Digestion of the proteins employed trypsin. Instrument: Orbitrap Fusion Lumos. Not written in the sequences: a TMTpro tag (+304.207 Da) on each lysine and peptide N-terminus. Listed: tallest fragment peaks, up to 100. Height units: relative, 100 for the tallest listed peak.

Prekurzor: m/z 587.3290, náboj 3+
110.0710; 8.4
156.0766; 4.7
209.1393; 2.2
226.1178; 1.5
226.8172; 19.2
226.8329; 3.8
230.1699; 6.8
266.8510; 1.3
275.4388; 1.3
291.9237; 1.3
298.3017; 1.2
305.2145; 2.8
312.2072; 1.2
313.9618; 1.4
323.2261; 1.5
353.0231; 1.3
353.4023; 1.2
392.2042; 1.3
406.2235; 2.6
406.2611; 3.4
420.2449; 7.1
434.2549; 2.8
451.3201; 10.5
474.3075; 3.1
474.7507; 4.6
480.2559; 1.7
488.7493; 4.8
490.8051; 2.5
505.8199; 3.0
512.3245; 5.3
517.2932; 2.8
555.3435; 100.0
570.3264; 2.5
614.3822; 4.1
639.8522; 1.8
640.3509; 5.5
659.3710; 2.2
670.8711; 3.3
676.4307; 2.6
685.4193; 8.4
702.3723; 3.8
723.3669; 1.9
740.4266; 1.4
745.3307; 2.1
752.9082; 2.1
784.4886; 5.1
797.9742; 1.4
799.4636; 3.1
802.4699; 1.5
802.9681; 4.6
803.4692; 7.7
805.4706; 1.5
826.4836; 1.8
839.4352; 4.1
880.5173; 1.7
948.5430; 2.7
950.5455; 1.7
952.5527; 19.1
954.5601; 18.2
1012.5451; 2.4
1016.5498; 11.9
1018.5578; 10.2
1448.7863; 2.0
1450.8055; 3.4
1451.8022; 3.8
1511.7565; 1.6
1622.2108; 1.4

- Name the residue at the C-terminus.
  That is lysine (K).

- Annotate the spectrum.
  451.3201 y1 +K, 614.3822 y2 +Y, 685.4193 y3 +A, 784.4886 y4 +V, 670.8711 y9++, 420.2449 b1 +D, 517.2932 b2 +P, 702.3723 b4 +QG, 839.4352 b5 +H, 488.7493 b6++ +H, 110.0710 imm(H), 305.2145 cleaved tag

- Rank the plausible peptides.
  DPQGHHVAYK
Estimated confidence: confident

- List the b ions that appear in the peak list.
  b1, b2, b4, b5 and b6.

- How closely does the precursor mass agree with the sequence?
  The calculated m/z comes out at 587.3294, for an error of -0.6 ppm.

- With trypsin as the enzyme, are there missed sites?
  No, none.

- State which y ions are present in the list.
  y1, y2, y3, y4 and y9.